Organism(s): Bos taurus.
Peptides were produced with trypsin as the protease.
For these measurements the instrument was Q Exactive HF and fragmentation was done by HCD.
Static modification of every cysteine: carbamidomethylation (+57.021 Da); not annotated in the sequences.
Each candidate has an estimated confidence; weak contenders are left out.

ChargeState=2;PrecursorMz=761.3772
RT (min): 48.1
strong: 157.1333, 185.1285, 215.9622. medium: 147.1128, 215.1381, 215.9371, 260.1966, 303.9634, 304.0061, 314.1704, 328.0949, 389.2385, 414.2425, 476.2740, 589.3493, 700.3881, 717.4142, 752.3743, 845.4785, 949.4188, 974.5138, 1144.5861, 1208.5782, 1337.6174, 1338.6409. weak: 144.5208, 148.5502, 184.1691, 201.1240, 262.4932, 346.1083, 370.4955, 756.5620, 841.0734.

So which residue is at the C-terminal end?
Lysine, i.e. K.

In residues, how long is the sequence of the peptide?
13 amino acid residues.

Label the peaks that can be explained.
y1 (147.1128), y2 (260.1966), y3 (389.2385), y4 (476.2740), y5 (589.3493), y6 (717.4142), y7 (845.4785), y8 (974.5138), y10 (1208.5782), y11 (1337.6174), b2 (185.1285), b3 (314.1704), y6-NH3 (700.3881), y10-CH4SO (1144.5861), a2 (157.1333), prec-H2O++ (752.3743), int LS (201.1240)

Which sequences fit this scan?
* AIESM[Oxidation]EQQLSELK [very strong, 99%]

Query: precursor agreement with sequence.
By calculation the m/z is 761.3769, which means an error of +0.4 ppm.